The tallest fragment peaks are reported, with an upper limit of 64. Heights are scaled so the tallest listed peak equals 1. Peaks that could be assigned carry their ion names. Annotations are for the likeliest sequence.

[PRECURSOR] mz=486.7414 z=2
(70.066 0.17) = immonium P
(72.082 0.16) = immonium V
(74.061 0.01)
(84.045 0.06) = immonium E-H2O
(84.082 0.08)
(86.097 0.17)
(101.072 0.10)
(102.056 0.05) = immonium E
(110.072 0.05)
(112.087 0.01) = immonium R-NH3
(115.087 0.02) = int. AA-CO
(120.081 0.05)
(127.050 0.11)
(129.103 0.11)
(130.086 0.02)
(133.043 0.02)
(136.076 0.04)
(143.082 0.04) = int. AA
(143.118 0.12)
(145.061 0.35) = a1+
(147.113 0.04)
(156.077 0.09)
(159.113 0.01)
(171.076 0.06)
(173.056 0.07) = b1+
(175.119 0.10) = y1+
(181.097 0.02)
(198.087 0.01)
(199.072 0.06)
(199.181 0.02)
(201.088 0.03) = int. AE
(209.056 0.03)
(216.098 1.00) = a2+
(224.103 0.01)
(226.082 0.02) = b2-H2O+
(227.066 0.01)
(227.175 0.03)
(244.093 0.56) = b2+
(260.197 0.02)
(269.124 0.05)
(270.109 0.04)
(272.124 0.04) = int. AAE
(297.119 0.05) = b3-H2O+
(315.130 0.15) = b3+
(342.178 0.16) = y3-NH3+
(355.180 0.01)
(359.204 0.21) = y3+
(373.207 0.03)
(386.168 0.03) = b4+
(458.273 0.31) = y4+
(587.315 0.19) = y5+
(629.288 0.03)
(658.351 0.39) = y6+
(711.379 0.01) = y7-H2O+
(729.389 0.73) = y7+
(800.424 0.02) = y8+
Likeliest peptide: [Carbamidomethyl]-DAAAEVPSR (prob. 50%); or D[Carbamidomethyl]AAAEVPSR (prob. 40%)
The doubt is over which residue is modified.
Neutral mass: 971.468 Da

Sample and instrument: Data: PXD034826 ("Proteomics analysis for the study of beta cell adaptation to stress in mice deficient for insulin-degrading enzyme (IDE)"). The sample originates from Mus musculus. The protease used was trypsin. Spectrometer: timsTOF. Peaks come from MaxQuant's processed lists, in which most multiply charged fragments are given as 1+.